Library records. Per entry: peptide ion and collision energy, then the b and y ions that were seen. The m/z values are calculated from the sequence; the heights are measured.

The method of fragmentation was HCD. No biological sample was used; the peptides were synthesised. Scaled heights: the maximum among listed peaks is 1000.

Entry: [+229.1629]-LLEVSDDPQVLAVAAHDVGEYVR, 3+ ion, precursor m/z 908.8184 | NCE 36
343.254=80 <b1>, 456.338=60 <b2>, 487.738=80 <y8²⁺>, 585.381=300 <b3>, 684.449=90 <b4>, 722.383=280 <y6>, 837.410=140 <y7>, 886.508=230 <b6>,
974.469=210 <y8>, 1001.535=1000 <b7>, 1045.506=340 <y9>, 1098.588=100 <b8>, 1116.543=380 <y10>, 1215.612=290 <y11>, 1226.647=220 <b9>, 1286.649=390 <y12>,
1399.733=210 <y13>

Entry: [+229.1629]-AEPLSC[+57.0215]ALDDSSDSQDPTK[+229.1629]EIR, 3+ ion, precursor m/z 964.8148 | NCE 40
175.119=390 <y1>, 288.203=500 <y2>, 301.207=540 <b1>, 387.755=30 <y4²⁺>, 417.246=60 <y3>, 430.250=960 <b2>, 438.279=20 <y5²⁺>, 486.806=1000 <y6²⁺>,
527.303=310 <b3>, 544.319=20 <y7²⁺>, 640.387=320 <b4>, 651.864=130 <y9²⁺>, 727.419=220 <b5>, 774.503=30 <y4>, 853.923=20 <y13²⁺>, 875.551=30 <y5>,
887.449=150 <b6>, 958.487=190 <b7>, 972.604=700 <y6>, 1071.571=70 <b8>, 1087.631=50 <y7>, 1186.598=60 <b9>, 1301.625=50 <b10>, 1302.721=80 <y9>,
1417.748=30 <y10>, 1504.781=20 <y11>, 1590.715=20 <b13>

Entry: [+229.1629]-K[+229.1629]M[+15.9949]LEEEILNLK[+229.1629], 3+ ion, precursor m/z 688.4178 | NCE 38
294.218=119 <b1²⁺>, 367.735=85 <b2²⁺>, 376.276=966 <y1>, 424.277=51 <b3²⁺>, 488.799=153 <b4²⁺>, 489.360=508 <y2>, 553.320=203 <b5²⁺>, 587.428=85 <b1>,
603.403=1000 <y3>, 617.841=898 <b6²⁺>, 674.383=339 <b7²⁺>, 716.487=678 <y4>, 730.925=119 <b8²⁺>, 787.947=85 <b9²⁺>, 829.571=153 <y5>, 844.489=17 <b10²⁺>,
958.613=68 <y6>, 1087.656=51 <y7>, 1216.699=34 <y8>, 1234.675=34 <b6>

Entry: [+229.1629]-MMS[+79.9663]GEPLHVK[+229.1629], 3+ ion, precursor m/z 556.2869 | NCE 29
306.705=1000 <y3²⁺>, 361.211=30 <b1>, 363.247=50 <y4²⁺>, 376.276=650 <y1>, 411.774=710 <y5²⁺>, 475.344=810 <y2>, 492.251=40 <b2>, 504.806=140 <y7²⁺>,
596.758=90 <b8²⁺>, 612.403=450 <y3>, 646.293=20 <b9²⁺>, 725.487=60 <y4>, 822.540=40 <y5>, 845.314=240 <b5>, 1055.450=80 <b7>

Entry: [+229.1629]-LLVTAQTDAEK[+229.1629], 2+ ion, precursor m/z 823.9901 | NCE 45
343.254=1000 <b1>, 376.276=240 <y1>, 456.338=540 <b2>, 505.318=60 <y2>, 555.407=160 <b3>, 576.355=130 <y3>, 656.454=80 <b4>, 691.382=20 <y4>,
727.492=20 <b5>, 792.430=20 <y5>, 855.550=10 <b6>

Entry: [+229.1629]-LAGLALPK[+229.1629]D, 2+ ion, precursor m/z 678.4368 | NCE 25
343.254=520 <b1>, 414.291=360 <b2>, 471.313=120 <b3>, 491.303=30 <y2>, 584.397=340 <b4>, 588.355=1000 <y3>, 611.918=660 <b8²⁺>, 655.434=340 <b5>,
701.440=300 <y4>, 768.518=620 <b6>, 772.477=270 <y5>, 885.561=50 <y6>, 942.582=200 <y7>, 1013.619=240 <y8>

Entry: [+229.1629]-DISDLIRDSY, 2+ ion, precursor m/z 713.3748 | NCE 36
182.081=80 <y1>, 269.113=50 <y2>, 345.197=340 <b1>, 458.281=80 <b2>, 521.808=120 <b7²⁺>, 540.241=60 <y4>, 545.313=100 <b3>, 579.322=270 <b8²⁺>,
622.838=80 <b9²⁺>, 653.325=50 <y5>, 660.340=1000 <b4>, 766.409=590 <y6>, 773.424=650 <b5>, 881.436=50 <y7>, 886.508=190 <b6>, 968.468=160 <y8>,
1081.552=460 <y9>

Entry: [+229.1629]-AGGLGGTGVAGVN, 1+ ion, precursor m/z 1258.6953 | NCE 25
301.207=80 <b1>, 358.229=40 <b2>, 360.188=10 <y4>, 415.250=50 <b3>, 516.278=10 <y6>, 528.334=310 <b4>, 585.356=150 <b5>, 617.325=20 <y7>,
642.377=130 <b6>, 674.347=10 <y8>, 731.368=50 <y9>, 743.425=300 <b7>, 800.446=190 <b8>, 844.452=20 <y10>, 899.515=740 <b9>, 901.474=20 <y11>,
958.495=110 <y12>, 970.552=570 <b10>, 1027.573=310 <b11>, 1126.642=1000 <b12>

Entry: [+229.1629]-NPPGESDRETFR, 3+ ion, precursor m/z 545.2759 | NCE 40
175.119=420 <y1>, 322.187=60 <y2>, 344.213=1000 <b1>, 354.693=280 <y5²⁺>, 412.206=20 <y6²⁺>, 423.235=150 <y3>, 441.266=110 <b2>, 455.723=200 <y7²⁺>,
541.775=40 <b8²⁺>, 548.755=40 <y9²⁺>, 552.278=180 <y4>, 595.340=170 <b4>, 597.281=220 <y10²⁺>, 606.296=60 <b9²⁺>, 645.807=550 <y11²⁺>, 656.820=60 <b10²⁺>,
708.379=70 <y5>, 724.383=100 <b5>, 730.354=80 <b11²⁺>, 811.415=10 <b6>, 910.438=10 <y7>, 926.442=60 <b7>, 1096.502=10 <y9>, 1193.555=30 <y10>,
1290.607=10 <y11>

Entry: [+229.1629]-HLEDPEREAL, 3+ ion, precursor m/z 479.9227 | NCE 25
132.102=70 <y1>, 184.118=20 <b1²⁺>, 203.139=20 <y2>, 240.660=80 <b2²⁺>, 305.182=440 <b3²⁺>, 357.693=480 <y6²⁺>, 362.695=1000 <b4²⁺>, 367.229=350 <b1>,
411.221=20 <b5²⁺>, 415.206=60 <y7²⁺>, 475.743=10 <b6²⁺>, 488.283=30 <y4>, 536.269=20 <y9²⁺>, 553.793=10 <b7²⁺>, 609.356=80 <b3>, 617.325=60 <y5>,
618.315=70 <b8²⁺>, 653.833=250 <b9²⁺>, 714.378=640 <y6>, 724.383=220 <b4>, 829.405=230 <y7>, 958.448=60 <y8>